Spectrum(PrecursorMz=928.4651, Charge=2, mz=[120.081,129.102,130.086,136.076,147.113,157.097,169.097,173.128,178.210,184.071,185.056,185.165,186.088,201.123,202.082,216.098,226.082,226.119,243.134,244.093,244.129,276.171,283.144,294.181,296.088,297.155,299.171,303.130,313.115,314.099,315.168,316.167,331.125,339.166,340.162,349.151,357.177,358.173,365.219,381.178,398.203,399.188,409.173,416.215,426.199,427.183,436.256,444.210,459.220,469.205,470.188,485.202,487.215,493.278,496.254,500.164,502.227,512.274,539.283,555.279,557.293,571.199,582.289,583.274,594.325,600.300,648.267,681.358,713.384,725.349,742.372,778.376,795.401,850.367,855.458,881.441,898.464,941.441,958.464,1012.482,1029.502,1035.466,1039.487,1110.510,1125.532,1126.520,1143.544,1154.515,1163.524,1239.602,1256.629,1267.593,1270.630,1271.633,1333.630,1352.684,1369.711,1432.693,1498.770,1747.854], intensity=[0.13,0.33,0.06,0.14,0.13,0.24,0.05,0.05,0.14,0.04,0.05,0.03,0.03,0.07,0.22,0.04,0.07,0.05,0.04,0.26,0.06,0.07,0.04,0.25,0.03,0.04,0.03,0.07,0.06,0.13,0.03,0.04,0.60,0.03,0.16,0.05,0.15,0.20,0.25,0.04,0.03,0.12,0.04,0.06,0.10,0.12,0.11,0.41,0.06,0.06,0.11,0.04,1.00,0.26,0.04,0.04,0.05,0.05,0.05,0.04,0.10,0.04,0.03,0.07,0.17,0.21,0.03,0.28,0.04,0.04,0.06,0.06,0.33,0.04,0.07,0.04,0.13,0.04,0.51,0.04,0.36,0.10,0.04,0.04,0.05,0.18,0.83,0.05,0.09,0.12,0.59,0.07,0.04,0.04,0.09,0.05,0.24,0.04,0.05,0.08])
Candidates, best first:
  [Acetyl]-LSN[Deamidated]ELLNAYNSTGAAFK (good, 90%)
Chemical formula: C82H126N20O29
Calculated monoisotopic mass: 1854.9000 Da
Mass error: +8.4 ppm
Order not fixed by the main ion series: L1-S2, N3-E4
Ions assigned: y1 (147.11), y2 (294.18), y3 (365.22), y4 (436.26), y5 (493.28), y6 (594.33), y7 (681.36), y8 (795.40), y8++ (398.20), y9 (958.46), y10 (1029.50), y11 (1143.54), y12 (1256.63), y13 (1369.71), b2 (243.13), y1-H2O (129.10), y1-NH3 (130.09), y2-H2O (276.17), y8-NH3 (778.38), y9-NH3 (941.44), y10-NH3 (1012.48), y11-H2O (1125.53), y11-NH3 (1126.52), y12-NH3 (1239.60), y13-NH3 (1352.68), int. NS-H2O (184.07), int. NA (186.09), int. NS (202.08), int. LNA (299.17), int. NST (303.13), int. NAY (349.15), Imm-F (120.08), Imm-Y (136.08)

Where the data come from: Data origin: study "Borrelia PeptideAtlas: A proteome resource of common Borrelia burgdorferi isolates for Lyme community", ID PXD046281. The analysed material came from Borreliella burgdorferi.